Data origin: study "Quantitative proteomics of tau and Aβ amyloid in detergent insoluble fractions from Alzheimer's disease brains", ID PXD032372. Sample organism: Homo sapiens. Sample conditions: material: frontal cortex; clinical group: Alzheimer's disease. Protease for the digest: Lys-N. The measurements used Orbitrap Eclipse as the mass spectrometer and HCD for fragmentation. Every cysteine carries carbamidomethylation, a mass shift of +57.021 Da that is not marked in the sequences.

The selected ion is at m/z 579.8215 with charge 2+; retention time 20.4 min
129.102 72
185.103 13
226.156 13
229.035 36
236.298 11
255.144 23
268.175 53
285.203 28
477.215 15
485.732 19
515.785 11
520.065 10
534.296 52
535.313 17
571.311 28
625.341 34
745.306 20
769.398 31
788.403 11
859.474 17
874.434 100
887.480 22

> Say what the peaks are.
y4 at 534.296, y8 at 874.434, y9^2 +R at 515.785, b2 +KR at 285.203, b6 at 625.341, b7 +Y at 788.403, b8 +V at 887.480, y2-NH3 at 255.144, b2-NH3 at 268.175, a8 at 859.474, p-NH3^2 at 571.311

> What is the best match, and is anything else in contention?
KRPAGDYVPR (confident)

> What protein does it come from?
Transcription elongation factor A protein-like 6 (TCEAL6, Q6IPX3), residues 99 to 108.

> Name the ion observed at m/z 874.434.
Assignment for m/z 874.434: y8, i.e. the last 8 residues (PAGDYVPR), charge 1+.

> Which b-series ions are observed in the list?
b2, b6, b7 and b8.

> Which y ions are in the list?
y4, y8 and y9.